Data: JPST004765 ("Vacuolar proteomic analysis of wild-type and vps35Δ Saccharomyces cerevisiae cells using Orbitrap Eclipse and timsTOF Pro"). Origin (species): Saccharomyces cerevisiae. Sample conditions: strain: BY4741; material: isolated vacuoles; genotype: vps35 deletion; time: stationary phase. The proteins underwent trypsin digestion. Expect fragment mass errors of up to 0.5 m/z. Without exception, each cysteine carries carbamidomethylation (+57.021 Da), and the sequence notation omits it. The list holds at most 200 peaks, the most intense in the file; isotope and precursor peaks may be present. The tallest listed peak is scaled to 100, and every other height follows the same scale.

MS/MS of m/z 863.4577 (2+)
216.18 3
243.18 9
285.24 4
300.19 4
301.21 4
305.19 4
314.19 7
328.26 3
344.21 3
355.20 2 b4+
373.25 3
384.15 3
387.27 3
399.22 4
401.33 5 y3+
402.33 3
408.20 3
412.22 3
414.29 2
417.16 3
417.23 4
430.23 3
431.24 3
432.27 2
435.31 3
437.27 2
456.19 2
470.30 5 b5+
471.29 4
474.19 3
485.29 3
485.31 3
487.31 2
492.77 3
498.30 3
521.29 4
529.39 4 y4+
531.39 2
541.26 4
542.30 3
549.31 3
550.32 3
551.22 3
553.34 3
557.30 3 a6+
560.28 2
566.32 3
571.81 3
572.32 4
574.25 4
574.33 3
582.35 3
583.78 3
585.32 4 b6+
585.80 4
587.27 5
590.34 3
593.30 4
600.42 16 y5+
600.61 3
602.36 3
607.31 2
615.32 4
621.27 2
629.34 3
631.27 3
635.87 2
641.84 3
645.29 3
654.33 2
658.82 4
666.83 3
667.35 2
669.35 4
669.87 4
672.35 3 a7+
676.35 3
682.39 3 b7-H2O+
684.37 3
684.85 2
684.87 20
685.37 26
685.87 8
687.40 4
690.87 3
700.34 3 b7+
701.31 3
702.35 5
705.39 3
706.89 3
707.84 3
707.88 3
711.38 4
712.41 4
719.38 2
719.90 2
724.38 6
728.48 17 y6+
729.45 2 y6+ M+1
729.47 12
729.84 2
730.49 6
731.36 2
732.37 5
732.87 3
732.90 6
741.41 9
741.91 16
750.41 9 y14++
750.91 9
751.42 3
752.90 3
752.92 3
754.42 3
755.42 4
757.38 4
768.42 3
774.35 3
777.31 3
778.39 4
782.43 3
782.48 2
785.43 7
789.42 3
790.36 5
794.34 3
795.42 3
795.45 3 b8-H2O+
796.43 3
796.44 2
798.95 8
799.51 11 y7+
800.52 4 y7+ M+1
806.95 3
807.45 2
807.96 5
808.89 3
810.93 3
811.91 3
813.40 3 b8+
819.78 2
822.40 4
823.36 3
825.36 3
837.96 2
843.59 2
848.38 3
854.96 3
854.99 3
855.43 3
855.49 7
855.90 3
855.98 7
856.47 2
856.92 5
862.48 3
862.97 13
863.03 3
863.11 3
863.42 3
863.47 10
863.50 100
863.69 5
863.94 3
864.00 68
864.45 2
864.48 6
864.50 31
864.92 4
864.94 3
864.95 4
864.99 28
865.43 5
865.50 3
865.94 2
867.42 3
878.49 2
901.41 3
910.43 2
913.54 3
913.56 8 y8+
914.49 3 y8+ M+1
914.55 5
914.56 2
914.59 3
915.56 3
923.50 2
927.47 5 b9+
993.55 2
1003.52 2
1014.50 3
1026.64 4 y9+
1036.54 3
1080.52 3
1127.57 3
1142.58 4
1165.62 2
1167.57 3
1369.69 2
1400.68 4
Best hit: LLGADDDLNAQAQIIR
Confidence: confident, 99%
Not ruled out: none found
Mods: none; Chemical formula: C73H124N22O26; Matched intensity: 12%; Bonds covered: 11 of 15; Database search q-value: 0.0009; Organism: Saccharomyces cerevisiae; Neutral mass: 1724.901 Da; Cleavage: one end was not made by the enzyme; Order not shown by the fragments: G3-A4, I14-R16